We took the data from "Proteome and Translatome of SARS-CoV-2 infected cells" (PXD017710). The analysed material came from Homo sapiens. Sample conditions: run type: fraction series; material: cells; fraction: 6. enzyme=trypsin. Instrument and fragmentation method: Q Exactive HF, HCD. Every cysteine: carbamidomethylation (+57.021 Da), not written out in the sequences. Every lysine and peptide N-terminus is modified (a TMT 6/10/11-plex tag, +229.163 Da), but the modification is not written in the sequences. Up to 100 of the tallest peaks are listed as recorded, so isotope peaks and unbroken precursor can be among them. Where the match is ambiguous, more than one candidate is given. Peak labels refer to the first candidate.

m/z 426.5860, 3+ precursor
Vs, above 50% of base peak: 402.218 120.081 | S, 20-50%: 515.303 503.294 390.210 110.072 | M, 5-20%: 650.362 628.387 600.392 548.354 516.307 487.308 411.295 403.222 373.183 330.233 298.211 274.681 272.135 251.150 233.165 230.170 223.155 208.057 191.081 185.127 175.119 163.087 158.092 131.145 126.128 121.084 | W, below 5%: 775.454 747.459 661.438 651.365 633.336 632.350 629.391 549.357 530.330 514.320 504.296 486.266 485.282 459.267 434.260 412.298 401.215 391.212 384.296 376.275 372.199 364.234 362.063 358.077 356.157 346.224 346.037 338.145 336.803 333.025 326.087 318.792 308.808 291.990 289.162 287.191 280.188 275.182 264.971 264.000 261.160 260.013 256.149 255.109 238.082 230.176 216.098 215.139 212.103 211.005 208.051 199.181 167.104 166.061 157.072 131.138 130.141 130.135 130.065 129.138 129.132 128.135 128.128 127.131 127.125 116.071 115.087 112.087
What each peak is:
ion	m/z
immonium F	120.081
b2	402.218
b3	515.303
y3	390.210
y4	503.294
b4	628.387
y5	650.362
y1	175.119
a3	487.308
reporter	126.128
tag ion	230.170
internal LF-28	233.165
a4	600.392
reporter	131.145
y2-17	272.135
b2 M+1	403.222
y3-17	373.183
y1-17	158.092
b3 M+1	516.307
immonium F M+1	121.084
y5 M+1	651.365
internal TN	216.098
reporter	131.138
y2	289.162
reporter	130.141
reporter	128.128
reporter	127.125
reporter	127.131
reporter	129.138
internal LF	261.160
immonium R-17	112.087
reporter	130.135
a5	747.459
reporter	129.132
b4 M+1	629.391
b1	287.191
y4-18	485.282
y4 M+1	504.296
b5	775.454
y3 M+1	391.212
reporter	128.135
y4-17	486.266
y5-18	632.350
y5-17	633.336
internal LT	215.139
y3-18	372.199
Candidate: GDLLFLTNR
Confidence: confident, 99%
Modified residues: only the fixed ones
Formula: C55[13C]4H97N14[15N]O16
Calculated monoisotopic mass: 1276.7342 Da
Error: +1.5 ppm
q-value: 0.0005
Neutral mass: 1276.736 Da
Order not shown by the fragments: none